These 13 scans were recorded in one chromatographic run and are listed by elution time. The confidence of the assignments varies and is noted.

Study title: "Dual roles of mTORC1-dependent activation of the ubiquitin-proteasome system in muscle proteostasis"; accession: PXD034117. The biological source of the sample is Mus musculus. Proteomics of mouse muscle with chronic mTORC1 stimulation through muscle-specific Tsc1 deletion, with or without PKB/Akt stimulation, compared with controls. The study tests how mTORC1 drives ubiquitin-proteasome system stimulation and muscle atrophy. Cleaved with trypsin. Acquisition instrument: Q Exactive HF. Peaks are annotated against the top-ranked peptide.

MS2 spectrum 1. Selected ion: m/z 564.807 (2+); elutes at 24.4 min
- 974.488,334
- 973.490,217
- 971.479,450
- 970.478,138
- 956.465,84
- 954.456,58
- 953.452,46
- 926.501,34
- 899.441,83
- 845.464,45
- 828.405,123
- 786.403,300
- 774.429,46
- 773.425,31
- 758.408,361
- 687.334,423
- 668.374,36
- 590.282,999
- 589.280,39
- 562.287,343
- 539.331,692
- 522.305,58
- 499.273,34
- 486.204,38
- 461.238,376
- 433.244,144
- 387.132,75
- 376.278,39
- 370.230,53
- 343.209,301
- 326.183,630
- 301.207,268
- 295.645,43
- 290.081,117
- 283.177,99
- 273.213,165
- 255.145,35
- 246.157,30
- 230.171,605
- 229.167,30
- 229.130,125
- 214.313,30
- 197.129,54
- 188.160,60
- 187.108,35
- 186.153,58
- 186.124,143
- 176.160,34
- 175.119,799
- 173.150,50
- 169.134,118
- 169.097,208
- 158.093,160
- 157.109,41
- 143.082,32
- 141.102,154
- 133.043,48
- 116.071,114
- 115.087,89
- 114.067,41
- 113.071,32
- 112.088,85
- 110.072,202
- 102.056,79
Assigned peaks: 102.056: E immonium, 112.088: R-NH3 immonium, 133.043: C(cam) immonium, 141.102: internal-PA-CO, 157.109: y1-H2O, 158.093: y1-NH3, 169.097: internal-PA, 169.134: internal-PV-CO, 175.119: y1, 197.129: internal-PV, 229.130: y2-NH3, 230.171: intact tag, 246.157: y2, 273.213: a1, 290.081: internal-C(cam)E, 301.207: b1, 326.183: y3-NH3, 343.209: y3, 387.132: internal-C(cam)EP, 433.244: a2, 461.238: b2, 486.204: internal-C(cam)EPV, 522.305: y5-NH3, 539.331: y5, 562.287: a3, 590.282: b3, 668.374: y6, 687.334: b4, 758.408: a5, 786.403: b5, 828.405: y7
Sequence: (tmt)-AC(cam)EPVPAR
Assignment confidence: 99%
Other possibilities: none
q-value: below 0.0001 | Order taken from the database: none

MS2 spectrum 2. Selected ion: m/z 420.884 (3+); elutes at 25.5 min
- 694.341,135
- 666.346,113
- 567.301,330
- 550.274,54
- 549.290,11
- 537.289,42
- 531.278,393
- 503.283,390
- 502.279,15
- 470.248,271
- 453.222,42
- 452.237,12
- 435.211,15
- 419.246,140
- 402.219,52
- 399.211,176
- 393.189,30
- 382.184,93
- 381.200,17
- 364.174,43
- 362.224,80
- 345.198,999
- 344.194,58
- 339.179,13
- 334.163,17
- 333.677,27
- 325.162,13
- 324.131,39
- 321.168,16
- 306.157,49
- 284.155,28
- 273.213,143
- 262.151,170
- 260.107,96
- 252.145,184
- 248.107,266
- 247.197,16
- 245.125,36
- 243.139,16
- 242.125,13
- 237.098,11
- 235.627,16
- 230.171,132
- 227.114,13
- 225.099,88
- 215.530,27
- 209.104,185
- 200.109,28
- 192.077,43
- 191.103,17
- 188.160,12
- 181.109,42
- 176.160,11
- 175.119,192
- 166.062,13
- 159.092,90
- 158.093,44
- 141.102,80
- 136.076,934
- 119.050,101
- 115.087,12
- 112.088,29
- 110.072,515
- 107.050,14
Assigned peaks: 110.072: H immonium, 112.088: R-NH3 immonium, 136.076: Y immonium, 158.093: y1-NH3, 159.092: W immonium, 175.119: y1, 181.109: internal-AH-CO, 191.103: y3-H2O(2+), 200.109: y3(2+), 209.104: internal-AH, 225.099: internal-HS, 227.114: y4-NH3(2+), 230.171: intact tag, 235.627: y4(2+), 245.125: y2-NH3, 262.151: y2, 284.155: y5(2+), 306.157: internal-PAH, 345.198: b1, 381.200: y3-H2O, 382.184: y3-NH3, 393.189: internal-PAHS, 399.211: y3, 452.237: y4-H2O, 453.222: y4-NH3, 470.248: y4, 503.283: a2, 531.278: b2, 549.290: y5-H2O, 550.274: y5-NH3, 567.301: y5, 666.346: a3, 694.341: b3
Sequence: (tmt)-DWYPAHSR
Assignment confidence: 99%
Other possibilities: none
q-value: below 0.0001 | Order taken from the database: none

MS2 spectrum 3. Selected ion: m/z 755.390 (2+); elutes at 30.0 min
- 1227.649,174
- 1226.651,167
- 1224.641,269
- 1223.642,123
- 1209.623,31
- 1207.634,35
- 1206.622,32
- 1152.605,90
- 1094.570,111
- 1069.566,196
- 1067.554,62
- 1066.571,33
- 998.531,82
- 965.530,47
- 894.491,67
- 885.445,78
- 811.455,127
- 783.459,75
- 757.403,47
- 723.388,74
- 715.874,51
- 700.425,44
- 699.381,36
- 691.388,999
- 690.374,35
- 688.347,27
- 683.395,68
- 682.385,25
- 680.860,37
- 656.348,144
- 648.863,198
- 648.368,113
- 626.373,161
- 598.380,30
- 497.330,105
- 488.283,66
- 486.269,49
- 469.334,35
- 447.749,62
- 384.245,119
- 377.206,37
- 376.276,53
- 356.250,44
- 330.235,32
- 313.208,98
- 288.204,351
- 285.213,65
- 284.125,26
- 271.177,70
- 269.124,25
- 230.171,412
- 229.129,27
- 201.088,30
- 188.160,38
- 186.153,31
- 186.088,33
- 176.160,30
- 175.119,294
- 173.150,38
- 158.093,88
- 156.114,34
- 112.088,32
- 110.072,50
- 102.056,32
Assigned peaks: 102.056: E immonium, 112.088: R-NH3 immonium, 158.093: y1-NH3, 175.119: y1, 230.171: intact tag, 271.177: y2-NH3, 288.204: y2, 377.206: b1, 384.245: b2-CH4SO, 488.283: y4, 497.330: b3-CH4SO, 626.373: b4-CH4SO, 683.395: b5-CH4SO, 690.374: b4, 699.381: y6-CH4SO, 723.388: parent-CH4SO(2+), 811.455: b6-CH4SO, 885.445: y8-CH4SO, 998.531: y9-CH4SO, 1069.566: y10-CH4SO
Sequence: (tmt)-M(ox)ALEGQM(ox)AELR
Assignment confidence: 75%
Other possibilities: none

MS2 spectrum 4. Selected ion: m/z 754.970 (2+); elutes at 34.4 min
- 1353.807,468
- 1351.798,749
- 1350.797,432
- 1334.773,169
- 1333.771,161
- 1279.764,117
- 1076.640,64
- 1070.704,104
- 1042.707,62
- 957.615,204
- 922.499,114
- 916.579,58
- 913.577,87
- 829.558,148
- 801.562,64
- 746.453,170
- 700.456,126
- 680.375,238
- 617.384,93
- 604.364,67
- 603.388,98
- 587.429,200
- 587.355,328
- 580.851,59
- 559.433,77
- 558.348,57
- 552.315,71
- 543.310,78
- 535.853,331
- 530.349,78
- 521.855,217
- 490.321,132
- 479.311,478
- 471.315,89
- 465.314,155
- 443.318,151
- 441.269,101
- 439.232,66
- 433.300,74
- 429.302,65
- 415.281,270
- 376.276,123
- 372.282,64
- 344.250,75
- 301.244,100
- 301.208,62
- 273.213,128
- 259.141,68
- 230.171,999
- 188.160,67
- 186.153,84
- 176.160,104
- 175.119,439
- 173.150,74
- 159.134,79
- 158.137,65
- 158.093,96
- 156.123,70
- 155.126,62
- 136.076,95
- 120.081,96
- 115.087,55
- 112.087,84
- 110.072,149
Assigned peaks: 112.087: R-NH3 immonium, 136.076: Y immonium, 158.093: y1-NH3, 175.119: y1, 230.171: intact tag, 259.141: y2-NH3, 439.232: y3, 479.311: b4(2+), 535.853: b5(2+), 552.315: y4, 559.433: a1, 587.429: b1, 617.384: b6(2+), 680.375: y5, 746.453: parent-NH3(2+), 801.562: a3, 829.558: b3, 922.499: y7, 957.615: b4, 1042.707: a5, 1070.704: b5
Sequence: (tmt)-K(tmt)LEQLYTR
Assignment confidence: 99%
Other possibilities: none
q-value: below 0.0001 | Order taken from the database: L2-E3

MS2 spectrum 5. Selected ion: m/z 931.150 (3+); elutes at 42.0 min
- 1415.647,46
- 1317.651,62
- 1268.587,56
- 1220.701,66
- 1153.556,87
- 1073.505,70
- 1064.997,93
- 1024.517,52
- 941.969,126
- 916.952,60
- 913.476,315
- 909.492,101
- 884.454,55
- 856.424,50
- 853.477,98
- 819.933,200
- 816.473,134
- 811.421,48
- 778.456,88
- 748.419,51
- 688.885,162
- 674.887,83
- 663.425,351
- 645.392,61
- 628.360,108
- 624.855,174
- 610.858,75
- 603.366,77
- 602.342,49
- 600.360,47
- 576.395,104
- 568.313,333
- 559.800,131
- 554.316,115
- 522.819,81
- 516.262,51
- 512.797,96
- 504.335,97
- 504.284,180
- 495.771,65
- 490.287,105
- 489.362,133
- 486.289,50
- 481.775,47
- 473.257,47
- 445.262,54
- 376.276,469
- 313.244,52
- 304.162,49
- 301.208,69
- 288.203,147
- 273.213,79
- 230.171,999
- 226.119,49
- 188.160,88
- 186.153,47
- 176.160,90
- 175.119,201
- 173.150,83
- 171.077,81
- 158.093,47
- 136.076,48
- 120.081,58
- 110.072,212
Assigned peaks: 110.072: H immonium, 120.081: F immonium, 226.119: internal-PQ, 230.171: intact tag, 273.213: a1, 301.208: b1, 376.276: y1, 489.362: y2, 495.771: b7-NH3(2+), 504.284: b7(2+), 559.800: b8-NH3(2+), 568.313: b8(2+), 576.395: y3, 624.855: b9(2+), 628.360: b4-NH3, 645.392: b4, 663.425: y4, 688.885: b10(2+), 778.456: y5, 811.421: b12-NH3(2+), 819.933: b12(2+), 853.477: b6-NH3, 884.454: b13(2+), 909.492: y6, 941.969: b14(2+), 1024.517: y7, 1064.997: b16(2+), 1153.556: y8, 1268.587: y9, 1415.647: y10
Sequence: (tmt)-ASTRPQHQIQFDEDMDSSLK(tmt)
Assignment confidence: 90%
Other possibilities: none
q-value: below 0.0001 | Order taken from the database: S2-R4, P5-H7

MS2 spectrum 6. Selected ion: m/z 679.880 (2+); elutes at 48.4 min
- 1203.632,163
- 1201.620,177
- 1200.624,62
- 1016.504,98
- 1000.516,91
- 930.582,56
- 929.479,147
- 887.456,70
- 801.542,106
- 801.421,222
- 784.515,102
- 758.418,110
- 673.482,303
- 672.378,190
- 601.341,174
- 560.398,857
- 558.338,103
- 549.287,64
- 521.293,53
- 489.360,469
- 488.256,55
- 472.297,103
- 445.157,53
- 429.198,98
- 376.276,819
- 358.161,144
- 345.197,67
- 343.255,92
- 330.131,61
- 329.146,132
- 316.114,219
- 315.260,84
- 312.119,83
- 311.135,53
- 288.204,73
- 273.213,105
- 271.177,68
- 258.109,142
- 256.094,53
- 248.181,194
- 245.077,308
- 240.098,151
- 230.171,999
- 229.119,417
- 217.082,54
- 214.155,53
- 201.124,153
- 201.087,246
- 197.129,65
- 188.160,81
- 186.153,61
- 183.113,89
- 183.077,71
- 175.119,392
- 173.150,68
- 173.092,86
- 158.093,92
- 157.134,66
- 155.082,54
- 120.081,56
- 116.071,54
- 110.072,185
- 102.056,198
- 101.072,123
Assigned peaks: 101.072: Q immonium, 102.056: E immonium, 158.093: y1-NH3, 175.119: y1, 230.171: intact tag, 271.177: y2-NH3, 288.204: y2, 311.135: internal-AEQ-H2O, 312.119: internal-EEA-H2O, 315.260: a1, 329.146: internal-AEQ, 330.131: internal-EEA, 343.255: b1, 472.297: b2, 558.338: y5, 601.341: b3, 672.378: b4, 758.418: y7, 801.421: b5, 887.456: y8, 929.479: b6, 1000.516: b7, 1016.504: y9
Sequence: (tmt)-LEEAEQAALR
Assignment confidence: 99%
Other possibilities: none
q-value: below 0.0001 | Order taken from the database: none

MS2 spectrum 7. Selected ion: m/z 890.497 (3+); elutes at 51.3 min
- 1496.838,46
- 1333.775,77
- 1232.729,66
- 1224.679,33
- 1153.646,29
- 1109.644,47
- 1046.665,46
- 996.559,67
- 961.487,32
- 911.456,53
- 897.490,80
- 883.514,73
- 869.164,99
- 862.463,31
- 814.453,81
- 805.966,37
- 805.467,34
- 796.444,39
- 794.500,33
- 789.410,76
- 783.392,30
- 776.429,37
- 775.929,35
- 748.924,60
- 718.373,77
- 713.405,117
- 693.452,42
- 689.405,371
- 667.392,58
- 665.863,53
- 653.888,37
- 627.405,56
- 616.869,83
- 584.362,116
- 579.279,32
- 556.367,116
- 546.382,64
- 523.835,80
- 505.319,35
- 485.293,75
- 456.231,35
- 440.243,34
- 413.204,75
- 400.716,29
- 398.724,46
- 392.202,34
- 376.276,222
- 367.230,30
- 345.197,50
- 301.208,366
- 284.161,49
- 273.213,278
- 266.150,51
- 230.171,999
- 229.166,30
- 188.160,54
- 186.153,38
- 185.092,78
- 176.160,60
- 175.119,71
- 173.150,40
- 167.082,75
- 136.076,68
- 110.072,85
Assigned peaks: 136.076: Y immonium, 167.082: internal-PS-H2O, 185.092: internal-PS, 230.171: intact tag, 266.150: internal-PSV-H2O, 273.213: a1, 284.161: internal-PSV, 301.208: b1, 376.276: y1, 413.204: internal-PSVE, 485.293: b3, 505.319: y2, 523.835: y5(2+), 556.367: a4, 584.362: b4, 616.869: y7(2+), 667.392: y8(2+), 689.405: y4, 713.405: b5, 748.924: y9(2+), 796.444: b6-H2O, 805.467: y10(2+), 805.966: y10(2+) M+1, 814.453: b6, 869.164: parent-CH4SO(3+), 897.490: b7-CH4SO, 961.487: b7, 996.559: b8-CH4SO, 1046.665: y5, 1109.644: b9-CH4SO, 1232.729: y7, 1333.775: y8, 1496.838: y9
Sequence: (tmt)-APSVETM(ox)VLYTGEK(tmt)PSEK(tmt)
Assignment confidence: 99%
Other possibilities: none
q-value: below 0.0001 | Order taken from the database: P2-S3, G12-E13, P15-S16

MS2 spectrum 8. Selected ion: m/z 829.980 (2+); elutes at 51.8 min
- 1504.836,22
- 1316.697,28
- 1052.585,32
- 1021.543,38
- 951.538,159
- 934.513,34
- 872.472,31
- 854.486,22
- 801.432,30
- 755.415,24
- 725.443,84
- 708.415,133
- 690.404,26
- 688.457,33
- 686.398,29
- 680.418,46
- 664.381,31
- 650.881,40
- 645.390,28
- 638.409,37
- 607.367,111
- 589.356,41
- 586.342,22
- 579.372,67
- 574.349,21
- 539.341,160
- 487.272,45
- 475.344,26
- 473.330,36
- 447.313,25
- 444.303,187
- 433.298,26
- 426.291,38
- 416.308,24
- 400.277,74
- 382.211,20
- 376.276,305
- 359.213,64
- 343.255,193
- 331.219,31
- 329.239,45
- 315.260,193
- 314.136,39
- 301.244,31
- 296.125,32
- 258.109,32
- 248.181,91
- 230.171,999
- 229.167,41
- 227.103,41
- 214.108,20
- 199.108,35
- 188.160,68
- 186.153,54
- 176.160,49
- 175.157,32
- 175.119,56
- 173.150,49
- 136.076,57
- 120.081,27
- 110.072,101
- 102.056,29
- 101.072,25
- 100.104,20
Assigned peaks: 102.056: E immonium, 136.076: Y immonium, 199.108: internal-TP, 227.103: internal-PE, 230.171: intact tag, 296.125: internal-PES-H2O, 314.136: internal-PES, 315.260: a1, 343.255: b1, 376.276: y1, 416.308: a2, 426.291: b2-H2O, 444.303: b2, 539.341: y2, 579.372: a3, 589.356: b3-H2O, 607.367: b3, 638.409: y3, 680.418: a4, 690.404: b4-H2O, 708.415: b4, 725.443: y4, 854.486: y5, 934.513: b6, 951.538: y6, 1021.543: b7, 1052.585: y7, 1316.697: y9
Sequence: (tmt)-ITYTPESVYK(tmt)
Assignment confidence: 99%
Other possibilities: none
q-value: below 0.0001 | Order taken from the database: none

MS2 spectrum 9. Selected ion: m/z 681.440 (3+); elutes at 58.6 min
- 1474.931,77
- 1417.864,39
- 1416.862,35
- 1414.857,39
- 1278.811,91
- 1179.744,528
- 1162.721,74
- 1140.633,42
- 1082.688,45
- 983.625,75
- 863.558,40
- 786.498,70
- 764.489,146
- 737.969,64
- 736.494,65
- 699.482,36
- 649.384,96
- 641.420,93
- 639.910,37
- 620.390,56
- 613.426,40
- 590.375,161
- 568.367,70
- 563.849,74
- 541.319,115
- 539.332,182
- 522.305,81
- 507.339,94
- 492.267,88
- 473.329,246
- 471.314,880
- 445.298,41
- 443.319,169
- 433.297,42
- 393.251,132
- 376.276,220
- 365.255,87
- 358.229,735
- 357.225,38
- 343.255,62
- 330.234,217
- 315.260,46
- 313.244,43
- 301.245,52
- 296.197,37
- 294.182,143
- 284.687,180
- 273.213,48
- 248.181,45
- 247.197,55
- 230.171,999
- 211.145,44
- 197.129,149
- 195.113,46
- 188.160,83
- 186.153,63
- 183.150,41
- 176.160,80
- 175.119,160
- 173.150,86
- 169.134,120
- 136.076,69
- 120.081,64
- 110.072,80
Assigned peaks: 169.134: internal-PV-CO, 175.119: y1, 183.150: internal-LP-CO, 195.113: internal-PP, 197.129: internal-PV, 211.145: internal-LP, 230.171: intact tag, 294.182: internal-PPV, 296.197: internal-PVV, 330.234: a1, 358.229: b1, 393.251: internal-PPVV, 443.319: a2, 445.298: internal-SK(tmt), 471.314: b2, 522.305: y5-NH3, 539.332: y5, 568.367: b3, 590.375: y9(2+), 639.910: y10(2+), 641.420: internal-PVSK(tmt), 736.494: a5, 737.969: y12(2+), 764.489: b5, 786.498: y13(2+), 863.558: b6, 983.625: y7, 1082.688: y8, 1162.721: y9-NH3, 1179.744: y9, 1278.811: y10, 1474.931: y12
Sequence: (tmt)-QLPPVVPVSK(tmt)PGPLR
Assignment confidence: 99%
Other possibilities: none
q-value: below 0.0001 | Order taken from the database: P4-V5, S9-K10, P11-L14

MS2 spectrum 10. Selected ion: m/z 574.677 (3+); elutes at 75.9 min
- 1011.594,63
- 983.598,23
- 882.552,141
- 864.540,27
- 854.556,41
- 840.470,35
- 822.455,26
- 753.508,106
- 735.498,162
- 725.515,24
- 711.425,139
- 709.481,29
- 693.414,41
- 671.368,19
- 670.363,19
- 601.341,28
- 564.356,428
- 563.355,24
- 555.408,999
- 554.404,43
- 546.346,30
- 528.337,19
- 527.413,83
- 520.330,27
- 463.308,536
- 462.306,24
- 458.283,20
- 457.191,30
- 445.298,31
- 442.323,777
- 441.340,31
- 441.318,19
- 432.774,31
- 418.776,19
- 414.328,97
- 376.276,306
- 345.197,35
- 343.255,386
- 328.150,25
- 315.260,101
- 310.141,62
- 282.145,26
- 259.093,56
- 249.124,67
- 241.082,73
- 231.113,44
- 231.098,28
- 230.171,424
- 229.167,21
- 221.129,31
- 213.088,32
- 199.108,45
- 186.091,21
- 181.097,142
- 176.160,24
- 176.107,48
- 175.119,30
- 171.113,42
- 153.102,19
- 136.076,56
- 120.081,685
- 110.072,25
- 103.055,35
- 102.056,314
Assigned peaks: 102.056: E immonium, 120.081: F immonium, 171.113: internal-PT-CO, 181.097: internal-PT-H2O, 199.108: internal-PT, 213.088: internal-TE-H2O, 221.129: internal-FT-CO, 230.171: intact tag, 231.098: internal-TE, 231.113: internal-FT-H2O, 241.082: internal-EE-H2O, 249.124: internal-FT, 259.093: internal-EE, 310.141: internal-PTE-H2O, 315.260: a1, 328.150: internal-PTE, 343.255: b1, 376.276: y1, 414.328: a2, 442.323: b2, 445.298: y2-H2O, 457.191: internal-PTEE, 463.308: y2, 527.413: a3, 546.346: y3-H2O, 555.408: b3, 564.356: y3, 693.414: y4-H2O, 711.425: y4, 725.515: a5, 735.498: b5-H2O, 753.508: b5, 822.455: y5-H2O, 840.470: y5, 854.556: a6, 864.540: b6-H2O, 882.552: b6, 983.598: a7, 1011.594: b7
Sequence: (tmt)-LVLPTEEFTSK(tmt)
Assignment confidence: 99%
Other possibilities: none
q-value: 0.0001 | Order taken from the database: P4-T5

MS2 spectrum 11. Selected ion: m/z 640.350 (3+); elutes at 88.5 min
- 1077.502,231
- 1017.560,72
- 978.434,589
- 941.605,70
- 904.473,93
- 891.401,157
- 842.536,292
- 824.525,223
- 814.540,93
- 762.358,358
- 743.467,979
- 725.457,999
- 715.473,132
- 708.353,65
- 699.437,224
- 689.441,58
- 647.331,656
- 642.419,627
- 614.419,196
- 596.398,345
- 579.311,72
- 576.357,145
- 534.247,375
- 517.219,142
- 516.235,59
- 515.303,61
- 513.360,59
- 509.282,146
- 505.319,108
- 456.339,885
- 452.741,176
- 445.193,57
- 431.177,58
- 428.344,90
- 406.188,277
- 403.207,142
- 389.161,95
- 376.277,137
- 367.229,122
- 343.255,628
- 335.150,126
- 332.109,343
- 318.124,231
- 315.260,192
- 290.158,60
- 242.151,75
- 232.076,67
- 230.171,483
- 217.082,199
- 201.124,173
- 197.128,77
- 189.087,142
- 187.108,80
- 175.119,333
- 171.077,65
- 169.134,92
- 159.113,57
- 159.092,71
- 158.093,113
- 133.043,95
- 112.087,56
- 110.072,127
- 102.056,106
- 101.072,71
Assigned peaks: 101.072: Q immonium, 102.056: E immonium, 112.087: R-NH3 immonium, 133.043: C(cam) immonium, 158.093: y1-NH3, 159.092: W immonium, 159.113: internal-VS-CO, 175.119: y1, 187.108: internal-VS, 189.087: internal-SE-CO, 201.124: internal-TV, 217.082: internal-SE, 230.171: intact tag, 232.076: internal-AC(cam), 242.151: internal-IQ, 315.260: a1, 318.124: y2-NH3, 332.109: internal-SED, 335.150: y2, 343.255: b1, 389.161: y3-NH3, 406.188: y3, 428.344: a2, 431.177: internal-VSED, 445.193: internal-SEDI, 456.339: b2, 516.235: y4-H2O, 517.219: y4-NH3, 534.247: y4, 614.419: a3, 642.419: b3, 647.331: y5, 715.473: a4, 725.457: b4-H2O, 743.467: b4, 762.358: y6, 814.540: a5, 824.525: b5-H2O, 842.536: b5, 891.401: y7, 941.605: b6, 978.434: y8, 1077.502: y9
Sequence: (tmt)-LLWTVVSEDIQAC(cam)R
Assignment confidence: 99%
Other possibilities: none
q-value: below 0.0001 | Order taken from the database: none
Probably co-isolated: (tmt)-HPDEPVLLEEPVVLALAEK(tmt) (4+), giving 376.277: y1, 505.319: y2, 576.357: y3, 579.311: b3, 689.441: y4, 708.353: b4, 904.473: b6, 1017.560: b7

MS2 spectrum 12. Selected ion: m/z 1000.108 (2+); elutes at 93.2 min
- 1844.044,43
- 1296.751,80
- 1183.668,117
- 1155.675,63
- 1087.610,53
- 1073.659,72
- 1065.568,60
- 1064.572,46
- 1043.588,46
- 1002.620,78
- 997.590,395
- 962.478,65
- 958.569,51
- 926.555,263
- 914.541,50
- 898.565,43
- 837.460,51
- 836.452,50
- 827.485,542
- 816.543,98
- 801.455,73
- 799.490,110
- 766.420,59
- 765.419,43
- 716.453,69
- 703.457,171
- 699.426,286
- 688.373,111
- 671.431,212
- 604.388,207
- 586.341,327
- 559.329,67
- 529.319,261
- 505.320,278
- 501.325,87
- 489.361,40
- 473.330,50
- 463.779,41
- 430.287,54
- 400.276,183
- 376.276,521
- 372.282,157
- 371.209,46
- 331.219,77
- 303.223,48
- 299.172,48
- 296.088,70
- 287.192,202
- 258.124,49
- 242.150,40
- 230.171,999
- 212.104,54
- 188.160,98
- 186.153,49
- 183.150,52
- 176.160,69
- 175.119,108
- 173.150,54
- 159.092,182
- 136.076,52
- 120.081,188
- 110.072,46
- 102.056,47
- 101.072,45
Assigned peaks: 101.072: Q immonium, 102.056: E immonium, 159.092: W immonium, 230.171: intact tag, 242.150: internal-LQ, 258.124: internal-AW, 287.192: b1, 299.172: internal-GLQ, 371.209: internal-AWL, 372.282: a2, 376.276: y1, 400.276: b2, 501.325: a3, 505.320: y2, 529.319: b3, 586.341: b4, 604.388: y3, 671.431: a5, 699.426: b5, 703.457: y4, 799.490: a6, 816.543: y5, 827.485: b6, 926.555: b7, 997.590: b8, 1002.620: y6, 1073.659: y7, 1155.675: a9, 1183.668: b9, 1296.751: b10
Sequence: (tmt)-GLEGLQVAWLVVEK(tmt)
Assignment confidence: 99%
Other possibilities: none
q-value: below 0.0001 | Order taken from the database: none

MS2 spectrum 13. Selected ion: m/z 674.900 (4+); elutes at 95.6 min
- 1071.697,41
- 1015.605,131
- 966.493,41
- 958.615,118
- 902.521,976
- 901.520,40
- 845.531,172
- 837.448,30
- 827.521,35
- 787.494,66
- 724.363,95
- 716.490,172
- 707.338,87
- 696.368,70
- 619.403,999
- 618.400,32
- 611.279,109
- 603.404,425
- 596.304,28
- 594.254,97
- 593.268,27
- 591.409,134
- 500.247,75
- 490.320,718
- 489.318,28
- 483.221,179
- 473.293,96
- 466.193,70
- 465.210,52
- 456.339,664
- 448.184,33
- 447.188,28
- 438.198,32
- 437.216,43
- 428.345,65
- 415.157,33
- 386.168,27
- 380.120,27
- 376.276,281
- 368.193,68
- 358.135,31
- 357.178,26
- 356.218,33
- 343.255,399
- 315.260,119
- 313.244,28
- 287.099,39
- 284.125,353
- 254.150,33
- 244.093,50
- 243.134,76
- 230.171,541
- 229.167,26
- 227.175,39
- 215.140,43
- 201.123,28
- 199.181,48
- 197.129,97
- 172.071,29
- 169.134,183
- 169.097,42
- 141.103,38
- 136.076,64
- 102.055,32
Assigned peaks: 102.055: E immonium, 136.076: Y immonium, 141.103: internal-PA-CO, 169.097: internal-PA, 169.134: internal-PV-CO, 172.071: internal-GN, 197.129: internal-PV, 199.181: internal-LL-CO, 215.140: internal-LE-CO, 227.175: internal-LL, 230.171: intact tag, 243.134: internal-LE, 244.093: internal-DQ, 254.150: internal-PVG, 284.125: internal-PAD, 287.099: internal-GND, 315.260: a1, 343.255: b1, 356.218: internal-LLE, 357.178: internal-DQL, 358.135: internal-NDQ, 368.193: internal-PVGN, 376.276: y1, 386.168: internal-VGND, 415.157: internal-GNDQ, 428.345: a2, 447.188: internal-YPAD, 456.339: b2, 473.293: y2-NH3, 483.221: internal-PVGND, 490.320: y2, 591.409: a3, 603.404: y3, 611.279: internal-PVGNDQ, 619.403: b3, 716.490: y4, 787.494: b5, 827.521: y5-H2O, 845.531: y5, 902.521: b6, 958.615: y6, 1015.605: b7, 1071.697: y7
Sequence: (tmt)-LLYPADIPVGNDQLLELLNK(tmt)
Assignment confidence: 99%
Other possibilities: none
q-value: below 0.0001 | Order taken from the database: P4-A5, P8-Q13